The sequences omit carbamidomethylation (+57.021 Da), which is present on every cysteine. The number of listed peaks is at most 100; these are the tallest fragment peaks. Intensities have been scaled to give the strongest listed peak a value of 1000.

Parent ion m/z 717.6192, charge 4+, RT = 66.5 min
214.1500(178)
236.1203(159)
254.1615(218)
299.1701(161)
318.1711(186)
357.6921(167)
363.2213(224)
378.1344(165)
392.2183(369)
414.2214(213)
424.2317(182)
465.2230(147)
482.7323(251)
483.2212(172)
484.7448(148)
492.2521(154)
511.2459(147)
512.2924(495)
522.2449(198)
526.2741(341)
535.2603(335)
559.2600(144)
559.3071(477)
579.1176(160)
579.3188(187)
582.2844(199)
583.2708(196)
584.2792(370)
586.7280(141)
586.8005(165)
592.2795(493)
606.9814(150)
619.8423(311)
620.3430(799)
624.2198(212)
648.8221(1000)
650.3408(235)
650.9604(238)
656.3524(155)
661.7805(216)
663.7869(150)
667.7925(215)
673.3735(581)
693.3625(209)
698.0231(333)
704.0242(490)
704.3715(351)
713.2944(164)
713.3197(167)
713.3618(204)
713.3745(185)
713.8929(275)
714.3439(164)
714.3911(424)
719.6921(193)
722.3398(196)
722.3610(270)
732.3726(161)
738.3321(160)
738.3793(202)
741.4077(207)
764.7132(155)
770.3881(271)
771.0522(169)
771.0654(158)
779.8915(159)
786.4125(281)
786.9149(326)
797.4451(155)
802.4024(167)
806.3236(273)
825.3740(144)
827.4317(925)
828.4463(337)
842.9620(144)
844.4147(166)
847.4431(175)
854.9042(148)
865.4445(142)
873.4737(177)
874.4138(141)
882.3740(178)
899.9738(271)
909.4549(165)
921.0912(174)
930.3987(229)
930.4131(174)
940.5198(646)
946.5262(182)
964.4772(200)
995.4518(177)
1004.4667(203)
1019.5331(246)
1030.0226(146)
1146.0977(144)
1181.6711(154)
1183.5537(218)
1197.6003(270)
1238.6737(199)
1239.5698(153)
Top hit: RPHPAPGPGDSNIFWGLQISDIHLSR, 99%
Mods: none
Monoisotopic mass: 2866.4627 Da
Mass error: -5.2 ppm
Matched intensity: 40%
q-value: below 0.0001
Protein match: Transmembrane protein 62 (TMEM62, Q0P6H9)
Residues: 43-68
Annotation: b13++ = 648.8221; y7 = 827.4317; y8 = 940.5198; y4 = 512.2924; b12++ = 592.2795; b5 = 559.3071; y12-NH3++ = 704.3715; y9-NH3++ = 526.2741; b11++ = 535.2603; y13++ 13C = 786.9149; y11++ = 619.8423; y13++ = 786.4125; y21+++ = 770.3881; y15++ = 899.9738; b14++ = 722.3610; b10-H2O++ = 482.7323; a3 = 363.2213; b2 = 254.1615; b12 = 1183.5537; y7++ = 414.2214; parent-NH3++++ = 713.3618; b18++ = 964.4772; y11 = 1238.6737; b12-H2O++ = 583.2708; b7 = 713.3745; b10-NH3++ = 483.2212; GLQ internal = 299.1701; b6 = 656.3524; y10 = 1181.6711; y14++ = 842.9620; y21-H2O++ = 1146.0977

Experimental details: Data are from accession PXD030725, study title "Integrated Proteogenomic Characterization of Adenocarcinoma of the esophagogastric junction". Organism of origin: Homo sapiens. Proteomic and phosphoproteomic profiling of esophagogastric junction adenocarcinoma tumors and paired normal adjacent tissues from patients. The design supports tumor versus normal adjacent tissue comparisons and comparison of proteomic subtypes among tumors. Recorded for this sample: material: esophagogastric junction tissue. Proteins were subjected to digestion with trypsin. The instrument in this experiment was autoflex.